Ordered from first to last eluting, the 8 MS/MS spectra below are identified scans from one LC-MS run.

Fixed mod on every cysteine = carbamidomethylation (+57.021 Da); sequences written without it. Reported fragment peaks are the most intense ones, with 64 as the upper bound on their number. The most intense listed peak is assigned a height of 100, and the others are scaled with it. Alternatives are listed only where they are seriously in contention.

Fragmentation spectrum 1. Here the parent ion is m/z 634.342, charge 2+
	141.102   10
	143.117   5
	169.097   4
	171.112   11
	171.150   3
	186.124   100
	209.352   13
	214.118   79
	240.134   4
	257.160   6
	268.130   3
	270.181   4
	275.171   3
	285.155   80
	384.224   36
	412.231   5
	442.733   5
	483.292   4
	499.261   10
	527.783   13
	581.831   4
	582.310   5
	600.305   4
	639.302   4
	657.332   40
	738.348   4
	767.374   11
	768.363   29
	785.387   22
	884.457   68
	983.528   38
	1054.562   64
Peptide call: NVAVVQGTSHQK
Assignment confidence: 0.99
Formula: C53H90N18O18
Annotation: 275.171 [y(2) +QK], 412.231 [y(3) +H], 499.261 [y(4) +S], 600.305 [y(5) +T], 657.332 [y(6) +G], 785.387 [y(7) +Q], 884.457 [y(8) +V], 442.733 [y(8)(2+)], 983.528 [y(9) +V], 1054.562 [y(10) +A], 527.783 [y(10)(2+)], 214.118 [b(2) +NV], 285.155 [b(3) +A], 384.224 [b(4) +V], 483.292 [b(5) +V], 767.374 [y(7)-H2O], 768.363 [y(7)-NH3], 268.130 [b(3)-NH3], 186.124 [a(2)], 257.160 [a(3)], 143.117 [internal VA-CO], 171.112 [internal VA], 270.181 [internal VAV]

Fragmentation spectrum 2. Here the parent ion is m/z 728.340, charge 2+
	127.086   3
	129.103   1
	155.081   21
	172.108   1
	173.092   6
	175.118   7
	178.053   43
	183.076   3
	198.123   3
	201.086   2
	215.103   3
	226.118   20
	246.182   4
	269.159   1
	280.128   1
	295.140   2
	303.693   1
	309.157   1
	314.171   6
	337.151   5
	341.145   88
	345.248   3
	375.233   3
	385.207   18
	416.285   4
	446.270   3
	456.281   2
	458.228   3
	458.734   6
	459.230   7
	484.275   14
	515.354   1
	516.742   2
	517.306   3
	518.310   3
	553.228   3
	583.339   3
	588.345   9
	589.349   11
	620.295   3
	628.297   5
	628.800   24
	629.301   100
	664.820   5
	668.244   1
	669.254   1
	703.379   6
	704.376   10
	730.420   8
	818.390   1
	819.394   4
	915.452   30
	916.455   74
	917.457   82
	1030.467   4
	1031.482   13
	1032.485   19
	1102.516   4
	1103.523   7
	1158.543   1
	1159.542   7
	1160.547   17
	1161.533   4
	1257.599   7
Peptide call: EAPGADPDDAAATVR
Assignment confidence: 0.90
Formula: C59H94N18O25
Annotation: 175.118 [y(1) +R], 375.233 [y(3) +TV], 446.270 [y(4) +A], 517.306 [y(5) +A], 588.345 [y(6) +A], 703.379 [y(7) +D], 818.390 [y(8) +D], 915.452 [y(9) +P], 458.228 [y(9)(2+)], 1030.467 [y(10) +D], 1158.543 [y(12) +GA], 628.297 [y(13)(2+) +P], 201.086 [b(2) +EA], 183.076 [b(2)-H2O], 280.128 [b(3)-H2O], 337.151 [b(4)-H2O], 173.092 [a(2)]

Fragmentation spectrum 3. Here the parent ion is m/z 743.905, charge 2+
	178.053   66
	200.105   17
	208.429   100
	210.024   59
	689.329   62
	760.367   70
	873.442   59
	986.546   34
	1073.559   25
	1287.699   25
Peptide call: QATLSLLAGQSNQR
Assignment confidence: 0.90
Formula: C61H107N21O22
Annotation: 689.329 [y(6)], 760.367 [y(7) +A], 873.442 [y(8) +L], 986.546 [y(9) +L], 1073.559 [y(10) +S], 1287.699 [y(12) +TL], 200.105 [b(2) +QA]

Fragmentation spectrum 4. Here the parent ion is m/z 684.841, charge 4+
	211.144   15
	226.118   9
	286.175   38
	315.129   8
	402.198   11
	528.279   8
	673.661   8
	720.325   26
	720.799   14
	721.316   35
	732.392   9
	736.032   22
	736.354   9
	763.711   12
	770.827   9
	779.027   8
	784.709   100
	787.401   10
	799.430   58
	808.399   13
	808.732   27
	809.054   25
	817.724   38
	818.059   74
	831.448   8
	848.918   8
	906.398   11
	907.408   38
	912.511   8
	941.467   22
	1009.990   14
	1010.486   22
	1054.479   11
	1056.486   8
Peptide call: LREELTGIQEGTRPDADHWM[Oxidation]VPLG
Assignment confidence: 0.90
Formula: C118H186N34O39S
Annotation: 286.175 [y(3) +PLG], 528.279 [b(4)], 799.430 [b(7) +LTG], 912.511 [b(8) +I], 941.467 [b(17)(2+)], 1009.990 [b(18)(2+) +H], 673.661 [b(18)(3+)], 784.709 [b(20)(3+) +WM[Oxidation]], 817.724 [b(21)(3+) +V], 211.144 [internal PL], 315.129 [internal QEG], 818.059 [b(21)(3+)+i], 1010.486 [b(18)(2+)+i]

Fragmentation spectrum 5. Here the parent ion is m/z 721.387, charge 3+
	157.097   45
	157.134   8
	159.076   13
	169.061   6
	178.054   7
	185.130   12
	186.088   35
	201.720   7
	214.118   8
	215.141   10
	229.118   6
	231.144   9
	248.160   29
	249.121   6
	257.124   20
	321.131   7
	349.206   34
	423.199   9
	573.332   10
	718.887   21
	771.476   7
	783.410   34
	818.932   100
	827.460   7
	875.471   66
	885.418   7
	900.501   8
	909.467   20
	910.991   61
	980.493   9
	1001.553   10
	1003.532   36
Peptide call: GVGQAIAESGLARDELFVTTK
Assignment confidence: 0.90
Formula: C94H156N26O32
Annotation: 248.160 [y(2) +TK], 349.206 [y(3) +T], 718.887 [y(13)(2+)], 783.410 [y(14)(2+) +E], 818.932 [y(15)(2+) +A], 875.471 [y(16)(2+) +I], 910.991 [y(17)(2+) +A], 1003.532 [y(19)(2+) +GQ], 157.097 [b(2) +GV], 214.118 [b(3) +G], 157.134 [internal AI-CO], 185.130 [internal AI], 186.088 [internal GQ], 257.124 [internal GQA]

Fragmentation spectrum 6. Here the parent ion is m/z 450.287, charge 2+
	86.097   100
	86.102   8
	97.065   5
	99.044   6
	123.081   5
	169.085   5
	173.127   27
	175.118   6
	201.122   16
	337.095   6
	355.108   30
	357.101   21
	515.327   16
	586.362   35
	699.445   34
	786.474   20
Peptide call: LSLANLLR
Assignment confidence: 0.99
Formula: C40H74N12O11
Annotation: 175.118 [y(1) +R], 515.327 [y(4) +NLL], 586.362 [y(5) +A], 699.445 [y(6) +L], 786.474 [y(7) +S], 201.122 [b(2) +LS], 173.127 [a(2)], 86.097 [L/I immonium]

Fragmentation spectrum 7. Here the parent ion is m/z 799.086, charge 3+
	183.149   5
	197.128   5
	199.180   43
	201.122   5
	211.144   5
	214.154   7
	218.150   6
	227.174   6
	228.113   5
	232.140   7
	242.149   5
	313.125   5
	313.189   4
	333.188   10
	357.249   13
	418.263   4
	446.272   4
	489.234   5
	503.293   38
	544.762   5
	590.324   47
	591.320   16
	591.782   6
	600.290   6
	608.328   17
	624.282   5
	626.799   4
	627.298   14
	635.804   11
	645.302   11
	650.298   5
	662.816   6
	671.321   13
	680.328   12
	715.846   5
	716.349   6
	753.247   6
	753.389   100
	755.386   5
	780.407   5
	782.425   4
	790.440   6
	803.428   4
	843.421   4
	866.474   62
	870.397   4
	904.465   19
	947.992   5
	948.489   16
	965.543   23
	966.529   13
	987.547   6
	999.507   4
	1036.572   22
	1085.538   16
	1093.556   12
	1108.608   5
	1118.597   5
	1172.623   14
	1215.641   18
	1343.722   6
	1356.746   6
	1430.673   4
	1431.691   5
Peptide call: LSFPSSHATSTTAAAVLYSGLTGR
Assignment confidence: 0.90
Formula: C105H167N29O35
Annotation: 232.140 [y(2) +GR], 333.188 [y(3) +T], 446.272 [y(4) +L], 503.293 [y(5) +G], 590.324 [y(6) +S], 753.389 [y(7) +Y], 866.474 [y(8) +L], 965.543 [y(9) +V], 1036.572 [y(10) +A], 201.122 [b(2) +LS], 680.328 [b(14)(2+)], 1430.673 [b(15) +A], 715.846 [b(15)(2+)], 600.290 [b(12)-H2O(2+)], 635.804 [b(13)-H2O(2+)], 671.321 [b(14)-H2O(2+)], 242.149 [internal AAV], 313.189 [internal AAAV], 716.349 [b(15)(2+)+i]

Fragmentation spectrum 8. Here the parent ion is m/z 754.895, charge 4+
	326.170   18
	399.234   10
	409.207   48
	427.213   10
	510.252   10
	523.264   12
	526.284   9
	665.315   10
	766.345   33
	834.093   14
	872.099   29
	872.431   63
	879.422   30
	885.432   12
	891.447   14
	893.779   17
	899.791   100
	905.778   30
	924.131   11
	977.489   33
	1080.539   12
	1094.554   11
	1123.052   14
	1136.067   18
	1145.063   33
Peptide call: GLNTHDGALTNGPVAVAHDLPHTPLDTVLA
Assignment confidence: 0.90
Formula: C132H210N38O43
Annotation: 523.264 [b(5)], 766.345 [b(8) +DGA], 879.422 [b(9) +L], 977.489 [b(20)(2+)], 1094.554 [b(22)(2+) +PH], 1145.063 [b(23)(2+) +T], 872.099 [b(26)(3+) +PLD], 905.778 [b(27)(3+) +T], 665.315 [b(14)-H2O(2+)], 1136.067 [b(23)-H2O(2+)], 326.170 [internal DLP], 427.213 [internal TPLD], 526.284 [internal PLDTV], 872.431 [b(26)(3+)+i]

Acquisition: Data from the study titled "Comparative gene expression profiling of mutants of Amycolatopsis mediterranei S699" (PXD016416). Material from Amycolatopsis mediterranei S699 was analysed. The sample: material: cells. The proteins underwent trypsin digestion. The experiment used Q Exactive as its mass spectrometer.